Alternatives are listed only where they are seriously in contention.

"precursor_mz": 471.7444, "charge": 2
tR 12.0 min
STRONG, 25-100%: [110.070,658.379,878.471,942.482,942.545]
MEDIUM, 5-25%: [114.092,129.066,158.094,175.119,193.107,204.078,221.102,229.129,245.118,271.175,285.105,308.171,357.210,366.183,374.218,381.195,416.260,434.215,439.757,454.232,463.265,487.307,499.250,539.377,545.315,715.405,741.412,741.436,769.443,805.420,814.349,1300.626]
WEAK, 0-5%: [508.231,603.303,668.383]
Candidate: HM(+15.99)LEQLR (99%)
Modifications: oxidation on M2
Formula: C39H67N13O12S
Mass error: -1.1 ppm
Bonds covered: 5 of 6
Precursor neutral mass: 941.474 Da
Order taken from the database: Q5-L6
What each peak is: immonium H (110.070), y1-NH3 (158.094), y1 (175.119), b2-CH4SO (221.102), y2-NH3 (271.175), b2 (285.105), y3 (416.260), y4 (545.315), y5 (658.379), y6 (805.420), precursor (942.482)

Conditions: Recorded for this sample: organism: Mycobacterium bovis BCG; medium: Sauton medium; extract: SDS-PAGE gel band, in-gel trypsin digest. Digestion was done with trypsin. For these measurements the instrument was TripleTOF 5600.